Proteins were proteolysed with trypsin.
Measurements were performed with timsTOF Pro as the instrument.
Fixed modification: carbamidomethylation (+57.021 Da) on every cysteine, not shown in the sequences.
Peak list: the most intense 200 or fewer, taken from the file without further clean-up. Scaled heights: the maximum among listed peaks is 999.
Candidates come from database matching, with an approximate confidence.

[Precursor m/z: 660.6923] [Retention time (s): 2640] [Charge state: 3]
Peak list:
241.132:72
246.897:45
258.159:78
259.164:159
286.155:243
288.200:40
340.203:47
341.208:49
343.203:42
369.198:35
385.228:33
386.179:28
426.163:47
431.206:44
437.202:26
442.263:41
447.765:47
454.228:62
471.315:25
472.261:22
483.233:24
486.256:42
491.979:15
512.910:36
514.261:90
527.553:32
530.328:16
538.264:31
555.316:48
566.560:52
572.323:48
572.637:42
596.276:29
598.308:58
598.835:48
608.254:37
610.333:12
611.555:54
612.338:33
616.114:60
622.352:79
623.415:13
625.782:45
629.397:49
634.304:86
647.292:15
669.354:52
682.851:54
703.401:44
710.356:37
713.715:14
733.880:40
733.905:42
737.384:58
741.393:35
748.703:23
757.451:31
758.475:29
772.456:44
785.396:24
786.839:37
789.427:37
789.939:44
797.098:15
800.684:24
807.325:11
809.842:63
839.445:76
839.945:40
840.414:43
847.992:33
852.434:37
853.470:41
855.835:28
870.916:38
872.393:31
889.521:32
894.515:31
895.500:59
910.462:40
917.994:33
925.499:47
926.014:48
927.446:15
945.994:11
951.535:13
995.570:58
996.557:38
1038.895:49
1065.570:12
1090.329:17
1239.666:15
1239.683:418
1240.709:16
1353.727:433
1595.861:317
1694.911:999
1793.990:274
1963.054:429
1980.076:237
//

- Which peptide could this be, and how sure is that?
  WVVELNPFTHQVELLR - 0.99

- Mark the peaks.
  y2 at 288.200 | y4 at 530.328 | y5 at 629.397 | y6 at 757.451 | y7 at 894.515 | y7(2+) at 447.765 | y8 at 995.570 | y10 at 1239.683 | y11 at 1353.727 | y12(2+) at 733.905 | y13 at 1595.861 | y14 at 1694.911 | y15 at 1793.990 | b2 at 286.155 | b3 at 385.228 | b4 at 514.261 | b6 at 741.393 | y13-H2O(2+) at 789.427 | y14-NH3(2+) at 839.445 | a2 at 258.159 | parent at 1980.076 | internal FTH at 386.179 | internal ELNP at 454.228 | internal PFTH at 483.233 | y14-NH3(2+) isotope at 839.945

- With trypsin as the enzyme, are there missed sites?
  No missed cleavages.

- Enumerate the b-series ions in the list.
  b2, b3, b4 and b6.

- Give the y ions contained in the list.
  y2, y4, y5, y6, y7, y8, y10, y11, y12, y13, y14 and y15.